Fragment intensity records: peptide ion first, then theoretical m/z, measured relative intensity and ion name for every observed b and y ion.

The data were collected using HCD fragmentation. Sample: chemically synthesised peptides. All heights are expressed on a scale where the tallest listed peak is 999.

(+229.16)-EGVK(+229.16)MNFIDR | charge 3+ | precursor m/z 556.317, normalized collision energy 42
175.119 = 999 <y1>
290.146 = 50 <y2>
359.213 = 140 <b1>
403.230 = 40 <y3>
416.234 = 130 <b2>
436.784 = 290 <b4^2>
502.304 = 180 <b5^2>
515.303 = 110 <b3>
550.298 = 70 <y4>
559.326 = 549 <b6^2>
576.823 = 30 <y7^2>
626.358 = 20 <y8^2>
632.860 = 160 <b7^2>
654.868 = 160 <y9^2>
664.341 = 60 <y5>
689.402 = 30 <b8^2>
746.915 = 190 <b9^2>
795.382 = 70 <y6>

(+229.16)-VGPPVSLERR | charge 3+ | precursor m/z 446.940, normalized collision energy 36
166.114 = 230 <y2^2>
175.119 = 260 <y1>
287.177 = 20 <y4^2>
329.239 = 60 <b1>
330.693 = 40 <y5^2>
331.220 = 50 <y2>
386.260 = 999 <b2>
428.754 = 30 <y7^2>
460.263 = 30 <y3>
477.280 = 50 <y8^2>
483.313 = 70 <b3>
505.791 = 170 <y9^2>
573.347 = 30 <y4>
582.851 = 40 <b9^2>
660.379 = 110 <y5>
679.434 = 40 <b5>
759.447 = 20 <y6>
766.466 = 40 <b6>
856.500 = 50 <y7>
879.550 = 10 <b7>
953.553 = 10 <y8>
1008.593 = 40 <b8>
1010.574 = 20 <y9>

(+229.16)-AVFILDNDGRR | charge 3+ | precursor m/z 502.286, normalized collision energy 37
175.119 = 310 <y1>
194.624 = 759 <y3^2>
252.138 = 50 <y4^2>
301.207 = 170 <b1>
309.159 = 729 <y5^2>
366.673 = 50 <y6^2>
388.242 = 80 <y3>
400.276 = 480 <b2>
423.215 = 60 <y7^2>
479.757 = 30 <y8^2>
503.268 = 20 <y4>
547.344 = 999 <b3>
553.291 = 60 <y9^2>
602.825 = 60 <y10^2>
617.311 = 30 <y5>
660.428 = 480 <b4>
665.869 = 80 <b10^2>
732.338 = 20 <y6>
773.512 = 70 <b5>
845.422 = 10 <y7>
888.539 = 210 <b6>
1002.582 = 10 <b7>
1117.609 = 70 <b8>
1174.631 = 10 <b9>

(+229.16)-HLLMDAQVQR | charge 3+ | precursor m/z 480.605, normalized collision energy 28
175.119 = 80 <y1>
184.118 = 20 <b1^2>
240.660 = 140 <b2^2>
265.656 = 20 <y4^2>
297.202 = 240 <b3^2>
301.174 = 10 <y5^2>
303.178 = 80 <y2>
362.723 = 30 <b4^2>
367.229 = 380 <b1>
402.246 = 200 <y3>
420.236 = 380 <b5^2>
424.208 = 30 <y7^2>
455.755 = 70 <b6^2>
480.313 = 999 <b2>
519.784 = 30 <b7^2>
530.305 = 200 <y4>
593.397 = 350 <b3>
601.342 = 280 <y5>
716.369 = 440 <y6>
724.438 = 40 <b4>
839.465 = 50 <b5>
847.409 = 350 <y7>
910.502 = 30 <b6>
960.493 = 30 <y8>

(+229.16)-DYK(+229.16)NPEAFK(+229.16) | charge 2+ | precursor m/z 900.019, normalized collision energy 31
345.197 = 100 <b1>
376.276 = 180 <y1>
490.284 = 20 <b4^2>
508.260 = 40 <b2>
523.344 = 130 <y2>
594.381 = 210 <y3>
603.332 = 50 <b6^2>
638.851 = 60 <b7^2>
646.392 = 60 <y7^2>
712.385 = 60 <b8^2>
723.424 = 20 <y4>
727.924 = 999 <y8^2>
820.477 = 380 <y5>
865.518 = 160 <b3>
934.520 = 170 <y6>
979.561 = 320 <b4>
1076.614 = 20 <b5>
1205.657 = 160 <b6>
1276.694 = 100 <b7>
1291.777 = 50 <y7>
1423.762 = 100 <b8>
1454.841 = 60 <y8>

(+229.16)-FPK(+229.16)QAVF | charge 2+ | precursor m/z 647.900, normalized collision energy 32
166.086 = 10 <y1>
265.155 = 20 <y2>
377.239 = 599 <b1>
459.784 = 30 <y6^2>
474.291 = 10 <b2>
480.308 = 210 <b4^2>
515.826 = 699 <b5^2>
565.360 = 999 <b6^2>
821.508 = 20 <y5>
918.561 = 599 <y6>
1030.645 = 10 <b5>

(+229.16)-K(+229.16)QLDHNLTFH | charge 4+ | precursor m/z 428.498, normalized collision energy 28
156.077 = 460 <y1>
294.218 = 20 <b1^2>
303.145 = 100 <y2>
316.164 = 10 <y5^2>
358.247 = 50 <b2^2>
360.890 = 220 <b5^3>
384.693 = 70 <y6^2>
398.905 = 480 <b6^3>
404.193 = 150 <y3>
414.789 = 50 <b3^2>
436.599 = 100 <b7^3>
470.282 = 60 <b8^3>
472.302 = 999 <b4^2>
517.277 = 130 <y4>
540.832 = 320 <b5^2>
597.853 = 80 <b6^2>
631.320 = 90 <y5>
654.395 = 20 <b7^2>
704.919 = 10 <b8^2>

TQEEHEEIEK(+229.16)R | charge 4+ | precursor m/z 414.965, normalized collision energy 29
175.119 = 192 <y1>
230.114 = 307 <b2>
266.692 = 615 <y2^2>
331.213 = 192 <y3^2>
387.755 = 346 <y4^2>
390.554 = 730 <y7^3>
433.568 = 269 <y8^3>
452.277 = 500 <y5^2>
476.582 = 730 <y9^3>
516.798 = 999 <y6^2>
519.269 = 307 <y10^3>
585.327 = 423 <y7^2>
649.849 = 192 <y8^2>
714.370 = 38 <y9^2>

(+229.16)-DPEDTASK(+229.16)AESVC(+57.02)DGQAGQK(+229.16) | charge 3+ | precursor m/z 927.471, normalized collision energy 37
345.197 = 999 <b1>
376.276 = 270 <y1>
442.250 = 20 <b2>
504.334 = 70 <y2>
561.356 = 230 <y3>
571.292 = 60 <b3>
632.393 = 210 <y4>
651.851 = 90 <b8^2>
686.319 = 310 <b4>
751.891 = 160 <b10^2>
760.451 = 30 <y5>
787.367 = 50 <b5>
795.407 = 120 <b11^2>
817.473 = 440 <y6>
844.941 = 60 <b12^2>
858.404 = 40 <b6>
918.488 = 20 <y13^2>
924.956 = 10 <b13^2>
932.500 = 70 <y7>
945.436 = 20 <b7>
962.004 = 30 <y14^2>
982.470 = 180 <b14^2>
997.523 = 30 <y15^2>
1010.980 = 20 <b15^2>
1048.046 = 120 <y16^2>
1075.010 = 40 <b16^2>
1092.531 = 110 <y8>
1105.560 = 40 <y17^2>
1110.528 = 30 <b17^2>
1139.039 = 20 <b18^2>
1191.599 = 40 <y9>
1218.607 = 130 <y19^2>
1278.631 = 80 <y10>
1407.674 = 20 <y11>
1478.711 = 20 <y12>

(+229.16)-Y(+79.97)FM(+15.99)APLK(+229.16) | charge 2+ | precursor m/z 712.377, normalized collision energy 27
376.276 = 709 <y1>
473.200 = 539 <b1>
586.413 = 999 <y3>
620.268 = 200 <b2>
657.450 = 350 <y4>
767.304 = 230 <b3>
804.485 = 110 <y5>
838.341 = 470 <b4>
951.553 = 240 <y6>
1048.478 = 200 <b6>

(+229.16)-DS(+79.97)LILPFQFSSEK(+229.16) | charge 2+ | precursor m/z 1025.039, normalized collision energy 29
345.197 = 310 <b1>
376.276 = 180 <y1>
505.318 = 50 <y2>
512.195 = 150 <b2>
592.350 = 80 <y3>
625.280 = 30 <b3>
679.382 = 130 <y4>
738.364 = 509 <b4>
826.451 = 110 <y5>
851.448 = 669 <b5>
954.509 = 80 <y6>
1095.569 = 30 <b7>
1101.578 = 30 <y7>
1198.631 = 999 <y8>
1223.627 = 30 <b8>
1311.715 = 390 <y9>
1424.799 = 80 <y10>
1537.883 = 100 <y11>
1704.881 = 30 <y12>

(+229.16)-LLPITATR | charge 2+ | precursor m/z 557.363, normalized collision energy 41
175.119 = 340 <y1>
276.167 = 40 <y2>
329.698 = 120 <y6^2>
347.204 = 90 <y3>
448.251 = 430 <y4>
561.336 = 270 <y5>
658.388 = 999 <y6>
771.472 = 150 <y7>

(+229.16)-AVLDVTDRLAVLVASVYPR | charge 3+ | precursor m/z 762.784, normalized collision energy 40
175.119 = 210 <y1>
272.172 = 300 <y2>
301.207 = 440 <b1>
400.276 = 350 <b2>
435.235 = 90 <y3>
513.360 = 190 <b3>
534.303 = 40 <y4>
550.319 = 190 <b8^2>
606.861 = 30 <b9^2>
621.336 = 150 <y5>
628.387 = 999 <b4>
642.380 = 130 <b10^2>
672.411 = 579 <y12^2>
691.914 = 340 <b11^2>
692.373 = 330 <y6>
727.455 = 320 <b5>
729.925 = 40 <y13^2>
748.456 = 500 <b12^2>
791.441 = 300 <y7>
797.990 = 320 <b13^2>
828.503 = 130 <b6>
829.983 = 699 <y15^2>
833.509 = 280 <b14^2>
877.025 = 330 <b15^2>
887.497 = 80 <y16^2>
904.525 = 390 <y8>
926.559 = 50 <b16^2>
943.530 = 260 <b7>
944.039 = 90 <y17^2>
993.573 = 100 <y18^2>
1003.594 = 260 <y9>
1056.617 = 100 <b18^2>
1074.631 = 350 <y10>
1187.715 = 320 <y11>

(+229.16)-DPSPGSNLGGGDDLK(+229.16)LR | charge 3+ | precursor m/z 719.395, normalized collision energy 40
175.119 = 300 <y1>
288.203 = 50 <y2>
323.234 = 20 <y3^2>
345.197 = 999 <b1>
379.776 = 350 <y4^2>
437.290 = 240 <y5^2>
442.250 = 70 <b2>
494.803 = 10 <y6^2>
523.314 = 20 <y7^2>
529.282 = 390 <b3>
551.825 = 30 <y8^2>
580.335 = 80 <y9^2>
636.877 = 60 <y10^2>
645.461 = 20 <y3>
683.356 = 90 <b5>
693.899 = 20 <y11^2>
737.415 = 30 <y12^2>
758.545 = 120 <y4>
765.925 = 30 <y13^2>
770.388 = 80 <b6>
814.452 = 200 <y14^2>
857.968 = 30 <y15^2>
873.572 = 70 <y5>
884.431 = 130 <b7>
906.494 = 90 <y16^2>
988.599 = 10 <y6>
991.533 = 20 <b16^2>
997.515 = 10 <b8>
1045.620 = 20 <y7>
1102.642 = 50 <y8>
1159.663 = 150 <y9>
1272.747 = 30 <y10>
1283.607 = 20 <b12>
1386.790 = 20 <y11>
1398.633 = 20 <b13>
1473.822 = 20 <y12>
1530.844 = 10 <y13>
1627.896 = 20 <y14>